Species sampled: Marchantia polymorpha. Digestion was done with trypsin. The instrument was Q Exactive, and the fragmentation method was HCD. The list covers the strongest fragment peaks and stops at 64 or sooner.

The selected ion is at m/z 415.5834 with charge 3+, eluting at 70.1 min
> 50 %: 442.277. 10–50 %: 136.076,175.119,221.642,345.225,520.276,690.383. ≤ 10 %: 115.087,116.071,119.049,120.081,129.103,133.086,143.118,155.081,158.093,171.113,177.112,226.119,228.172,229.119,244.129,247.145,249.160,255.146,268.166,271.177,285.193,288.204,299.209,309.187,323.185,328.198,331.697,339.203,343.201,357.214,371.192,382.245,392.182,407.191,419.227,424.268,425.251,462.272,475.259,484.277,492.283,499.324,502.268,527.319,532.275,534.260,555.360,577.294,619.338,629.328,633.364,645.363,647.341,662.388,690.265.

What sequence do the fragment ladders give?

The precursor is at m/z 415.5834, its charge is 3+, and its neutral mass is 1243.728 Da.

The y ladder begins at 19.018 (water plus a proton) and is read from the C-terminus:
y1 175.119: +156.101 = R
y2 288.204: +113.085 = L/I
y3 345.225: +57.021 = G
y4 442.277: +97.052 = P
y5 555.360: +113.083 = L/I
MH+ - last y ion: 689.38 = a stretch that the mass alone does not identify

The b series goes from the N-terminus, and its starting value is a proton (1.007):
b2 171.113: +170.106 = a gap that may be A + V, or G + L/I (this step gives no order)
b3 299.209: +128.096 = K
b5 527.319: +228.110 = a gap that may be D + L/I, or E + V, or M + P (this step gives no order)
b6 690.383: +163.064 = Y

That gives [170.106]K[228.110]YLPGLR; these steps do not settle the rest. I and L are not distinguished.

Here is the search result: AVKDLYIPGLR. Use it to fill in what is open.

The gap of 170.106 is AV, calculated 170.106.
The gap of 228.110 is DL, calculated 228.111.
Calculated mass 1243.729 Da; observed 1243.728 Da.

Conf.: confident
Assignments: imm Y 136.076 | a2 143.118 | int. PG 155.081 | y1-NH3 158.093 | b2 171.113 | y1 175.119 | y4 2+ 221.642 | int. VK 228.172 | int. DL 229.119 | int. KD 244.129 | int. IPG 268.166 | y2-NH3 271.177 | y2 288.204 | b3 299.209 | y3-NH3 328.198 | int. VKD 343.201 | y3 345.225 | int. KDL 357.214 | int. DLY 392.182 | y4-H2O 424.268 | y4-NH3 425.251 | y4 442.277 | a5 499.324 | int. KDLY 520.276 | b5 527.319 | y5 555.360 | a6 662.388 | b6 690.383